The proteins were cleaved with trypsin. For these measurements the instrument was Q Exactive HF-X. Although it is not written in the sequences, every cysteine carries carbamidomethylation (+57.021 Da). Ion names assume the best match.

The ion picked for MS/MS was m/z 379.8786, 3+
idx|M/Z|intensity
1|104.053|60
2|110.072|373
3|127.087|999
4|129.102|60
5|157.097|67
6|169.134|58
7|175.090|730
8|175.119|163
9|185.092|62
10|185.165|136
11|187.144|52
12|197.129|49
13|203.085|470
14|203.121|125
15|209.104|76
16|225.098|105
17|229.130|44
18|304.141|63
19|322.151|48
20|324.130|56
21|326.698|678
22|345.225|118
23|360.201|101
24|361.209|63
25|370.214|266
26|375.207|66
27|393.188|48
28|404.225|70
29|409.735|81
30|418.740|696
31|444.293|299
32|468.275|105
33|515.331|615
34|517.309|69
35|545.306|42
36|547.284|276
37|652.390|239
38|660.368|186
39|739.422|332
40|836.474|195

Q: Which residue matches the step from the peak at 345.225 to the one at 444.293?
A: It works out to 99.068, which fits valine (V) (residue mass 99.068).

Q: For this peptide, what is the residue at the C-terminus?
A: Arginine (R)

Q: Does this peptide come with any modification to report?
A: Negative.

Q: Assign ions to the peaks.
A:
104.053: imm. M
110.072: imm. H
157.097: internal PS-28
169.134: internal VP-28
175.090: a2
175.119: y1
185.092: internal PS
197.129: internal VP
203.085: b2
209.104: internal HA
225.098: internal SH
229.130: y2-17
304.141: internal PSH-18
322.151: internal PSH
326.698: y6(2+)
345.225: y3
361.209: y7-18(2+)
370.214: y7(2+)
393.188: internal PSHA
409.735: y8-18(2+)
418.740: y8(2+)
444.293: y4
468.275: y9(2+)
515.331: y5
652.390: y6
739.422: y7
836.474: y8

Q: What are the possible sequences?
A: AMVPSHAVVAR (confident)

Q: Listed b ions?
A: b2.

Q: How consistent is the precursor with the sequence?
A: Calculation gives m/z 379.8781, hence an error of +1.3 ppm.